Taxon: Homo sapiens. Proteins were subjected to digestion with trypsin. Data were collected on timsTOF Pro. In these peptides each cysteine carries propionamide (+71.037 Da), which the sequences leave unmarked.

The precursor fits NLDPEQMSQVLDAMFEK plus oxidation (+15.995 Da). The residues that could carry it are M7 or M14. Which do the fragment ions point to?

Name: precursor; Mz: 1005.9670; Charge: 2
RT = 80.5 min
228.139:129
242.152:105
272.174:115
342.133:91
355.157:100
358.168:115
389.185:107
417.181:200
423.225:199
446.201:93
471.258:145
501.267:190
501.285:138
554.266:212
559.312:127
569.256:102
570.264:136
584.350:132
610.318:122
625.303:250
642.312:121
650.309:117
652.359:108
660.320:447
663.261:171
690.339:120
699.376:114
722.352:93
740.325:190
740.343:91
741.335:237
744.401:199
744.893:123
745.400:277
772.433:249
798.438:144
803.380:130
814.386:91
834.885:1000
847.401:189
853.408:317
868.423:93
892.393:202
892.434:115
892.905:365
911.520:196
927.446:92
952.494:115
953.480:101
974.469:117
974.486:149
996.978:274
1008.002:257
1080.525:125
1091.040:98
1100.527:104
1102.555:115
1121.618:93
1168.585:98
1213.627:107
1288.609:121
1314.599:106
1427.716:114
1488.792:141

With the modification at M7, the peptide reads NLDPEQM(+15.99)SQVLDAMFEK. Agreement with y4 at 554.266, y5 at 625.303 and y7 at 853.408 is found for M7 but not for M14.

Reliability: high, 99%
Fragment assignments:
- y14++, 834.89
- y7, 853.41
- y5, 625.30
- y4, 554.27
- y15++, 892.39
- y3, 423.23
- y6, 740.33
- b2, 228.14
- y9, 1080.53
- y8, 952.49
- y11, 1314.60
- b5, 569.26